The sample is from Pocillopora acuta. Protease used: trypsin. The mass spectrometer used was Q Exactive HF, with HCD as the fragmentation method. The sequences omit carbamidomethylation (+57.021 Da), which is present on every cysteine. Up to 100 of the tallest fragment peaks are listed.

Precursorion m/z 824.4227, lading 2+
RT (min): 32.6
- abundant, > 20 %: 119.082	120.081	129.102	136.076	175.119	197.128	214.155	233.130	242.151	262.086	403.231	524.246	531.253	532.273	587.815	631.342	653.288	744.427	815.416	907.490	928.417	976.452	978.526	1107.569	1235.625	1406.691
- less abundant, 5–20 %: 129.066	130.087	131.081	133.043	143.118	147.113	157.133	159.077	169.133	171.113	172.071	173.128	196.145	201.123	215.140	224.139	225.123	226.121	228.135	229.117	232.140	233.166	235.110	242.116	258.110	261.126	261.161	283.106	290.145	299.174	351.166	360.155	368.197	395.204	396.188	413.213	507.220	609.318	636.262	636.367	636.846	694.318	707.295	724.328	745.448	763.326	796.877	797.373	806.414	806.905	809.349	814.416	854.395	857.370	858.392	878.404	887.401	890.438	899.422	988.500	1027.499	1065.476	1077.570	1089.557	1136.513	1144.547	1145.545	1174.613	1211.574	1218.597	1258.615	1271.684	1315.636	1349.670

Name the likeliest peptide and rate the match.
QLGNQEAYLVEIDR
Match probability: 0.99

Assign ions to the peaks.
y(1) at 175.119; y(2) at 290.145; y(3) at 403.231; y(4) at 532.273; y(5) at 631.342; y(6) at 744.427; y(7) at 907.490; y(8) at 978.526; y(9) at 1107.569; y(10) at 1235.625; y(11) at 1349.670; y(12) at 1406.691; b(2) at 242.151; b(3) at 299.174; b(4) at 413.213; y(9)-H2O at 1089.557; y(10)-NH3 at 1218.597; y(10)-H2O++ at 609.318; b(2)-H2O at 224.139; b(2)-NH3 at 225.123; b(4)-H2O at 395.204; b(4)-NH3 at 396.188; b(5)-NH3 at 524.246; b(6)-NH3 at 653.288; b(7)-NH3 at 724.328; a(2) at 214.155; p-H2O++ at 815.416; int. LG-CO at 143.118; int. LG at 171.113; int. GN at 172.071; int. VE-CO at 201.123; int. VE at 229.117; int. AY at 235.110; int. QE at 258.110; imm. Y at 136.076

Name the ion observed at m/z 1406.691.
m/z 1406.691 is due to y(12), that is, the last 12 residues (GNQEAYLVEIDR), charge 1+.

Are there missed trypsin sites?
None were missed.

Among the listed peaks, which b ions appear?
b2, b3 and b4.

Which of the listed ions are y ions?
y1, y2, y3, y4, y5, y6, y7, y8, y9, y10, y11 and y12.